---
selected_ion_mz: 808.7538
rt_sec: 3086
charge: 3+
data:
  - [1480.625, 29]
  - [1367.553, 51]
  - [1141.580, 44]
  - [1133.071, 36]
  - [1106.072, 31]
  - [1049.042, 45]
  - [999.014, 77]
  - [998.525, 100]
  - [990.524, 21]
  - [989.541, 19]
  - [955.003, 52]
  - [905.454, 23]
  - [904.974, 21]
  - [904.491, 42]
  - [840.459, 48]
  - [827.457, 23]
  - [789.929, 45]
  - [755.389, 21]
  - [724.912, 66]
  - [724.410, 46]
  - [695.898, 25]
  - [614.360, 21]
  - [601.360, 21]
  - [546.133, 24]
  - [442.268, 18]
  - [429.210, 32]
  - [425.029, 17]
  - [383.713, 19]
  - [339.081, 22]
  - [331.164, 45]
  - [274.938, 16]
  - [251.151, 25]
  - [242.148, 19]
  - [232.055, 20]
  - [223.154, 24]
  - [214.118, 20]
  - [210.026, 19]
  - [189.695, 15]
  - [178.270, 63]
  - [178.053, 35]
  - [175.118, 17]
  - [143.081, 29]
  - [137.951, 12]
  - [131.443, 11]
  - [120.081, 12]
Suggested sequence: (+43.01)-VANTSTQTMGPRPAAAAAAATPAVR
Reliability: 60%
Not ruled out: none of these (40%)
Measured neutral mass: 2423.240 Da
Annotated peaks: b1 = 143.081, y1 = 175.118, b2 = 214.118, b4 = 429.210, y6 = 614.360, y15^2 = 695.898, y16^2 = 724.410, y16^2 M+1 = 724.912, y17^2 = 789.929, y9 = 827.457, y18^2 = 840.459, y19^2 = 904.491, y20^2 = 955.003, y21^2 = 998.525, y22^2 = 1049.042, y23^2 = 1106.072, y24-NH3^2 = 1133.071, y24^2 = 1141.580

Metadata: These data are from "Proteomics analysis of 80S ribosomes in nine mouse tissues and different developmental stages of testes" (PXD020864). Origin (species): Mus musculus. The protease used was trypsin. Spectra were recorded on Orbitrap Fusion Lumos using HCD fragmentation.